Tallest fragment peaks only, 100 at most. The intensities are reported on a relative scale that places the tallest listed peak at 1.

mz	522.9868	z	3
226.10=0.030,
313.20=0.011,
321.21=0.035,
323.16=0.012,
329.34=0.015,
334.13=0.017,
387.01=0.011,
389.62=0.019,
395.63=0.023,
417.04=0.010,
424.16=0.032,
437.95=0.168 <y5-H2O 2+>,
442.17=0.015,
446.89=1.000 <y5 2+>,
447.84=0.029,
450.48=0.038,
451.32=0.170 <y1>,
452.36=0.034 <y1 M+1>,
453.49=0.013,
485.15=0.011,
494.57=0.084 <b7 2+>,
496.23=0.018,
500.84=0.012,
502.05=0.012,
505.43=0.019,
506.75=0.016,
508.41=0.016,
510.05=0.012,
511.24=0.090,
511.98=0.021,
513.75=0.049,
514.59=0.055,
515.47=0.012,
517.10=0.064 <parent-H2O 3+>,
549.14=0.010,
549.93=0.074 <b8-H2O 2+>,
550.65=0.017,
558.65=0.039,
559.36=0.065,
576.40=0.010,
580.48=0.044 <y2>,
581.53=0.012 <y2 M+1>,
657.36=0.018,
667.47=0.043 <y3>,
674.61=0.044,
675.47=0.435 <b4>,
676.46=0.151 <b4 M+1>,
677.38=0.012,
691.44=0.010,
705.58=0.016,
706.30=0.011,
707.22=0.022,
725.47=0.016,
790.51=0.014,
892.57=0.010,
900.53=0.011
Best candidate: (tmtpro)-VATVPQSEK(tmtpro)
Match probability: 0.95
Could also be: none
Share of listed intensity explained: 70% | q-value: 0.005 | Organism: Homo sapiens | Residues the ladder does not order: V1-V4, P5-Q6

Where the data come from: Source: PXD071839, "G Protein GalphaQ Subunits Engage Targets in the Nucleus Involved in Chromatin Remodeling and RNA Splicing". The material is from Homo sapiens. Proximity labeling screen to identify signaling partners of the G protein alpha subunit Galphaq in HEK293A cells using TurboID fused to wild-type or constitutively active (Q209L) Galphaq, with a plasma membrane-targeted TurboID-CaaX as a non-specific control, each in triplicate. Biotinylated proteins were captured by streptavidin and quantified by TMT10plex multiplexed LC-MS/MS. Sample details: strain: HEK293A; material: cells; extract: streptavidin pulldown of biotinylated proteins; multiplexed conditions: Galphaq(Q209L)-TurboID, Galphaq(wild type)-TurboID, TurboID-CaaX control. The proteins were cleaved with trypsin. Instrument: Orbitrap Fusion; fragmentation: CID. Fragments were measured at unit resolution, so match them within 0.5 m/z.